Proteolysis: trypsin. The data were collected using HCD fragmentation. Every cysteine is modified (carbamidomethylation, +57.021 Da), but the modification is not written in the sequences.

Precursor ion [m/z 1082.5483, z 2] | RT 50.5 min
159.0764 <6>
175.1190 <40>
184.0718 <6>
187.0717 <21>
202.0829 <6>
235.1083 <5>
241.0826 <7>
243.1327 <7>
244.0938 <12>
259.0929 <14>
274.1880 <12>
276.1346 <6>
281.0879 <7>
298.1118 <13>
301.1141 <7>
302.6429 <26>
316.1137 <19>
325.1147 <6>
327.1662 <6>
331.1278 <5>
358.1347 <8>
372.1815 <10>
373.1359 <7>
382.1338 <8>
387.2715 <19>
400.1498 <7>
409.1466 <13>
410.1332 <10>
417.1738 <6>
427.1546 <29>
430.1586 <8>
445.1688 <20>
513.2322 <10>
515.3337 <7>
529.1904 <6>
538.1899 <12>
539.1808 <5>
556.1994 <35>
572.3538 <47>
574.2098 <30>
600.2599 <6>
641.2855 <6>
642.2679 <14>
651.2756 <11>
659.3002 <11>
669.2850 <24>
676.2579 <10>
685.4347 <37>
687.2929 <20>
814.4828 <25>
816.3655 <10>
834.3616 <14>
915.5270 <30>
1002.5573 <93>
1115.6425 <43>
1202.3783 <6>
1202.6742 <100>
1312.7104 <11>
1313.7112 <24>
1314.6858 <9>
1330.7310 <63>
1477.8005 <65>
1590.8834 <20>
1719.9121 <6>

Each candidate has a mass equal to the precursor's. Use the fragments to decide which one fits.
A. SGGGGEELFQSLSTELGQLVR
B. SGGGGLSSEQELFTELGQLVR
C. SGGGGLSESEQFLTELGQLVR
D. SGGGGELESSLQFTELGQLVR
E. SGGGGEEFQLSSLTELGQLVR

Result: A, SGGGGEELFQSLSTELGQLVR. Matched b and y fragment ions: 20 for A, 9 for B, 9 for C, 13 for D and 15 for E.

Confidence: almost certain, 99%
Explained peaks:
y11	1202.6742
y9	1002.5573
y13	1477.8005
y12	1330.7310
y5	572.3538
y10	1115.6425
y1	175.1190
y6	685.4347
b7-H2O	556.1994
y8	915.5270
b7	574.2098
b6-H2O	427.1546
y7	814.4828
y12-NH3	1313.7112
b8-H2O	669.2850
int. GE	187.0717
b6	445.1688
y14	1590.8834
b8	687.2929
int. GEE	316.1137
y3	387.2715
int. EE	259.0929
b9	834.3616
b5-H2O	298.1118
int. GGE	244.0938
y2	274.1880
y12-H2O	1312.7104
a8	659.3002
y4	515.3337
int. GGGE	301.1141
int. GGEE	373.1359
int. EE-H2O	241.0826
int. EL	243.1327
int. FQ	276.1346
a6	417.1738
b3	202.0829
b3-H2O	184.0718
int. GE-CO	159.0764
y15	1719.9121